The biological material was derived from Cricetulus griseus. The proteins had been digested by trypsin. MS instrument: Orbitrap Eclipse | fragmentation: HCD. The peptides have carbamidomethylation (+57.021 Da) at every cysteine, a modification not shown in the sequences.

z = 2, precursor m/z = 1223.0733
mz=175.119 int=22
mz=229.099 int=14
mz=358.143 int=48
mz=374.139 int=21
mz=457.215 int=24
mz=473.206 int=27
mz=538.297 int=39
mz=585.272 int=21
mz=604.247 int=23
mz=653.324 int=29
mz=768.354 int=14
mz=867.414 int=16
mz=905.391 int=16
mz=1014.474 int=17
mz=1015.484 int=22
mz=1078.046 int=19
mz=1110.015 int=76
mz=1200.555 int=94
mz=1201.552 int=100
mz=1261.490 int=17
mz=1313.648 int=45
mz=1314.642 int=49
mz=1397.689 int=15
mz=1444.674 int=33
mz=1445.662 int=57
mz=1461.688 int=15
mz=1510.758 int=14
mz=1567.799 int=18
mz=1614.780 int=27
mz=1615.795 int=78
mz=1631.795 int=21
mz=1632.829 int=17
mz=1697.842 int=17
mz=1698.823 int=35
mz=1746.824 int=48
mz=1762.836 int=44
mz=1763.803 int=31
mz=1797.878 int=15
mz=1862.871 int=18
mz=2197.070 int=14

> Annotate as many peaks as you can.
y(1)+ 175.119, y(4)+ 538.297, y(5)+ 653.324, y(6)+ 768.354, y(7)+ 867.414, y(8)+ 1014.474, y(10)+ 1200.555, y(11)+ 1313.648, y(12)+ 1444.674, y(14)+ 1614.780, b(6)+ 585.272, int PME 358.143, int PMEVM(ox) 604.247, y(10)+ iso1 1201.552, y(11)+ iso1 1314.642

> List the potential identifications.
AGVPMEVM(ox)GLMLGEFVDDYTVR, 0.98

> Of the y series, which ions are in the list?
y1, y4, y5, y6, y7, y8, y10, y11, y12 and y14.